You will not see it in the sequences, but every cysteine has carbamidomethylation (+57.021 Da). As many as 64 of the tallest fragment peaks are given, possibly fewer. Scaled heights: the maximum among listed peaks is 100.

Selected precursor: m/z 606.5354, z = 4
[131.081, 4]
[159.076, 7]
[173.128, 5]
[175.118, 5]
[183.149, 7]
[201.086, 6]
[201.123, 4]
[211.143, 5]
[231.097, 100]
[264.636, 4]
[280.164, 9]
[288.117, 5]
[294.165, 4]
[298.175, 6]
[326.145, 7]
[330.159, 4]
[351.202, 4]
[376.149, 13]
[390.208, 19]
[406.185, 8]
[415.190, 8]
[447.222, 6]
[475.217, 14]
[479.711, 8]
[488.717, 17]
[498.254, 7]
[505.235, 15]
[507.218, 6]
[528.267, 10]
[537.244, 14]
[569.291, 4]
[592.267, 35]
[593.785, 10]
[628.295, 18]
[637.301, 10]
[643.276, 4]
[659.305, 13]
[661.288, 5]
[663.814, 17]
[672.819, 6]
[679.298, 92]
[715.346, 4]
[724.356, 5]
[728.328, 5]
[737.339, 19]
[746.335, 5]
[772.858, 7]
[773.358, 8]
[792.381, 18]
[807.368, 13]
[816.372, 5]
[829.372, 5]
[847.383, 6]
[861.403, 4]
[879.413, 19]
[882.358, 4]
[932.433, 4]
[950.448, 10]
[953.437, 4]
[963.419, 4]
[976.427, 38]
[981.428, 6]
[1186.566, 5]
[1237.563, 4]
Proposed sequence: RHSFMSTEPLSAEASLSSDSQR
Assignment confidence: secure, 99%
Modifications: none
Formula: C99H159N31O38S
Calculated mass: 2422.1183 Da
Error: -2.4 ppm
Share of listed intensity explained: 90%
Source protein: RUN domain-containing protein 3A (RUNDC3A, Q59EK9)
Position in protein: 364-385
Neutral mass: 2422.112 Da
Stretches of unproven order: R1-H2, S3-F4, S20-Q21
Annotated peaks: y(1) (175.118) | y(3) (390.208) | y(4) (505.235) | y(5) (592.267) | y(6) (679.298) | y(7) (792.381) | y(8) (879.413) | y(9) (950.448) | y(12) (1237.563) | y(14) 2+ (724.356) | b(2) (294.165) | b(4) (528.267) | b(4) 2+ (264.636) | b(5) (659.305) | b(5) 2+ (330.159) | b(6) (746.335) | b(7) (847.383) | b(8) (976.427) | b(8) 2+ (488.717) | b(8) 3+ (326.145) | b(9) 2+ (537.244) | b(10) (1186.566) | b(10) 2+ (593.785) | b(11) 2+ (637.301) | b(12) 2+ (672.819) | b(13) 2+ (737.339) | b(14) 2+ (772.858) | b(15) 2+ (816.372) | y(6)-H2O (661.288) | y(8)-H2O (861.403) | y(9)-H2O (932.433) | y(14)-H2O 2+ (715.346) | b(6)-H2O (728.328) | b(7)-H2O (829.372) | b(7)-H2O 2+ (415.190) | b(8)-H2O 2+ (479.711) | b(11)-H2O 2+ (628.295) | b(12)-H2O 2+ (663.814) | b(15)-H2O 2+ (807.368) | int. SA-CO (131.081) | int. SA (159.076) | int. LS-CO (173.128) | int. PL-CO (183.149) | int. AE (201.086) | int. LS (201.123) | int. PL (211.143) | int. TE (231.097) | int. PLS-H2O (280.164) | int. SAE (288.117) | int. PLS (298.175) | int. PLSAE (498.254) | int. PLSAEA (569.291) | b(14) 2+ isotope (773.358)

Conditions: Sample from Homo sapiens. Proteolysis was carried out with trypsin. The fragments were produced by HCD.